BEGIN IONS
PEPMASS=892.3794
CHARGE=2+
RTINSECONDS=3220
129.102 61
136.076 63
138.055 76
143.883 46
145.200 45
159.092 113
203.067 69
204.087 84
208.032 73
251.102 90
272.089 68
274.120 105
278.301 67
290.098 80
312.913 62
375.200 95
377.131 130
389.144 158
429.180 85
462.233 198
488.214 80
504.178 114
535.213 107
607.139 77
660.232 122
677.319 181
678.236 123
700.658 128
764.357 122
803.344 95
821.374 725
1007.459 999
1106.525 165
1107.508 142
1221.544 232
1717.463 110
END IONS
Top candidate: SSDSWDVWGSGSASNNK - 99%
Modified residues: none; Precursor mass error: -0.2 ppm; Bonds covered: 10 of 16; Protein match: ADP-ribosylation factor GTPase-activating protein 1 (Arfgap1, Q9EPJ9); Protein positions: 359-375; Species: Mus musculus; Precursor neutral mass: 1782.744 Da; Residues the ladder does not order: S1-D3, G11-A13, N15-K17
Ions assigned: 375.200: y3, 462.233: y4, 677.319: y7, 764.357: y8, 821.374: y9, 1007.459: y10, 1106.525: y11, 1221.544: y12, 290.098: b3, 377.131: b4, 678.236: b6, 129.102: y1-H2O, 272.089: b3-H2O, 660.232: b6-H2O, 203.067: int SD, 274.120: int SW, 389.144: int DSW, 488.214: int SWDV, 159.092: imm(W)

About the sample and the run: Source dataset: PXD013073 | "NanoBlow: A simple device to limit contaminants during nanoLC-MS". Organism(s): Mus musculus. Experimental condition: material: brain tryptic digest; dose: 100 ng peptide injected. Peptides were generated by digestion with trypsin. Fragmentation: HCD; instrument: Q Exactive.